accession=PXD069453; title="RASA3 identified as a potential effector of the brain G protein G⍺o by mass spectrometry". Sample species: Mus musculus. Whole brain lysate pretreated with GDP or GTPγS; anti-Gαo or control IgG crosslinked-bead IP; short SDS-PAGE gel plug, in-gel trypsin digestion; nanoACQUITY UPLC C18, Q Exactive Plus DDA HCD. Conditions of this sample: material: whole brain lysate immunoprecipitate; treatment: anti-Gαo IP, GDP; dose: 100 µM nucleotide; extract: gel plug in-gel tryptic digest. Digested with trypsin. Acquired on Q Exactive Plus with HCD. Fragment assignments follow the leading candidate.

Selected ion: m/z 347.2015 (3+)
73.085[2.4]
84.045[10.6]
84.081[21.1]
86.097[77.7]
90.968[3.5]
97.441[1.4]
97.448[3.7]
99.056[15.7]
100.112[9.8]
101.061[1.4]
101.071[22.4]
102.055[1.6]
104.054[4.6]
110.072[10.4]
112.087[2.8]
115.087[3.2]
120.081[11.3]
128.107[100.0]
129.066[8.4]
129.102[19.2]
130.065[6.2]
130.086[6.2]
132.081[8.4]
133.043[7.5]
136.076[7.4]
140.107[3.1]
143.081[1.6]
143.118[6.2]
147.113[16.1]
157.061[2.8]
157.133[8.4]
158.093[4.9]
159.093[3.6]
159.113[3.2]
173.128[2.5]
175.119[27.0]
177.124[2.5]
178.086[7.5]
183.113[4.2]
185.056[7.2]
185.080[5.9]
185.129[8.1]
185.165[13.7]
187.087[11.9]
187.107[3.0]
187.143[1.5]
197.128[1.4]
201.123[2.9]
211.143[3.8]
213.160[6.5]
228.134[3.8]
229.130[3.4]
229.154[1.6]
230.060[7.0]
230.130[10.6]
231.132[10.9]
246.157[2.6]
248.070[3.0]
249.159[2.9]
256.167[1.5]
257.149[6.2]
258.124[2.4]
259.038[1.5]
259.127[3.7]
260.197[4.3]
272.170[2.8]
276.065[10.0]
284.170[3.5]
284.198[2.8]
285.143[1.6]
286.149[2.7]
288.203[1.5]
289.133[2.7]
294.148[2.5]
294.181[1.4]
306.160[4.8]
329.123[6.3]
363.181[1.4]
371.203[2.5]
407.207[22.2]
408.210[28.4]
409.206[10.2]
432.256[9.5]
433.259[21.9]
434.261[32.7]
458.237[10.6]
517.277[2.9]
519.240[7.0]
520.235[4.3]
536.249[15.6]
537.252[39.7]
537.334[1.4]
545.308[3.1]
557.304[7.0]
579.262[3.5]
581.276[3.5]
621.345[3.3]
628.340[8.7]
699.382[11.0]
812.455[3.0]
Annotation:
84.081: K-NH3 immonium
86.097: L/I immonium
101.071: a2
110.072: H immonium
129.066: b2
129.102: y1-H2O
130.086: y1-NH3
147.113: y1
228.134: b3
256.167: LAA internal
284.170: y2
284.198: AVL internal
306.160: y6-NH3++
371.203: y3
458.237: y4
557.304: y5
628.340: y6
699.382: y7
812.455: y8
Best hit: GAVLAAVSSHK - confident, 99%
Modifications: none
Monoisotopic mass: 1038.5822 Da
Precursor error: +0.5 ppm
Explained intensity: 27%
Backbone bonds with an ion: 9 of 10
Source protein: Peripheral plasma membrane protein CASK (Cask, O70589)
Protein positions: 306-316
Organism: Mus musculus
Neutral mass: 1038.583 Da
Residues the ladder does not order: G1-A2